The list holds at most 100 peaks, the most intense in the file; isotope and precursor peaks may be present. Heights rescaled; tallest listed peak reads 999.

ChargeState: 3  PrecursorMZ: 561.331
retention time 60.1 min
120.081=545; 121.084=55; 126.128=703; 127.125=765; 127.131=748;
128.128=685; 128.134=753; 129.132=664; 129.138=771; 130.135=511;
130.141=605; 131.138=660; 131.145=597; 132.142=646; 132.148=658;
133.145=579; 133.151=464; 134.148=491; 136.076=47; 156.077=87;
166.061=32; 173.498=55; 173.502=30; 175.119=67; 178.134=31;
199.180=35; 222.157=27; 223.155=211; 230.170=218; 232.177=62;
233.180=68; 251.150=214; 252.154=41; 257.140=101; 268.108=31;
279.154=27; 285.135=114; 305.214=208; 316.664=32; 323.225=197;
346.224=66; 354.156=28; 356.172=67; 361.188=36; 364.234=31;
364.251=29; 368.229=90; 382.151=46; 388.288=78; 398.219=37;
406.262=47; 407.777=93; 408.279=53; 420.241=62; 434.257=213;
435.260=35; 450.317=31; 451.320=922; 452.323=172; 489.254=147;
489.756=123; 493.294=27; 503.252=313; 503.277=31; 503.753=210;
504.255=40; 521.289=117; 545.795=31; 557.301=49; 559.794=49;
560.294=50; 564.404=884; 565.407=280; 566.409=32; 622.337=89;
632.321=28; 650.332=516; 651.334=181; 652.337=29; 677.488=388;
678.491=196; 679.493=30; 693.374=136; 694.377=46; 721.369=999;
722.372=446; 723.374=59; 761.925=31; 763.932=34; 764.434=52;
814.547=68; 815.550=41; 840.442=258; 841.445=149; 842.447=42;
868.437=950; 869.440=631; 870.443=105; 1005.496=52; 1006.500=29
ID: (tmtpro)-ESEAFHLIK(tmtpro) (confident)
Modified residues: a TMTpro tag on the N-terminus and a TMTpro tag on K9 | Formula: C65[13C]14H126N14[15N]4O21 | Theoretical neutral mass: 1680.9696 Da | Taxon: Rattus norvegicus | Measured neutral mass: 1680.971 Da
Peak annotations: b4 at 721.37, b5 at 868.44, y1 at 451.32, y2 at 564.40, reporter ion at 129.14, reporter ion at 127.13, reporter ion at 128.13, reporter ion at 127.13, reporter ion at 126.13, reporter ion at 128.13, reporter ion at 129.13, reporter ion at 131.14, reporter ion at 132.15, reporter ion at 132.14, b5 iso1 at 869.44, reporter ion at 130.14, reporter ion at 131.15, reporter ion at 133.15, imm F at 120.08, b3 at 650.33, reporter ion at 130.14, reporter ion at 134.15, reporter ion at 133.15, b4 iso1 at 722.37, y3 at 677.49, b6²⁺ at 503.25, y2 iso1 at 565.41, a5 at 840.44, int HL at 251.15, b1 at 434.26, int HL-CO at 223.16, b6²⁺ iso1 at 503.75, cleaved tag at 305.21, y3 iso1 at 678.49, b3 iso1 at 651.33, y1 iso1 at 452.32, a5 iso1 at 841.45, a4 at 693.37, b2 at 521.29, int FH at 285.14, b5 iso2 at 870.44, int FH-CO at 257.14, y4²⁺ at 407.78, a3 at 622.34, y4 at 814.55, int AFH at 356.17, b4 iso2 at 723.37, imm F iso1 at 121.08, y4²⁺ iso1 at 408.28, b6 at 1005.50, a1 at 406.26, a4 iso1 at 694.38, a5 iso2 at 842.45, int HL iso1 at 252.15, y4 iso1 at 815.55, b6²⁺ iso2 at 504.26, int FHL at 398.22, b1 iso1 at 435.26, y2 iso2 at 566.41, int HLI at 364.23, b2-H2O at 503.28, y3 iso2 at 679.49, b3 iso2 at 652.34, b6 iso1 at 1006.50, b3-H2O at 632.32, a2 at 493.29

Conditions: The sample derives from Rattus norvegicus. Sample details: material: whole brain. Digested with trypsin. The spectra come from Orbitrap Fusion, and fragmentation was by HCD.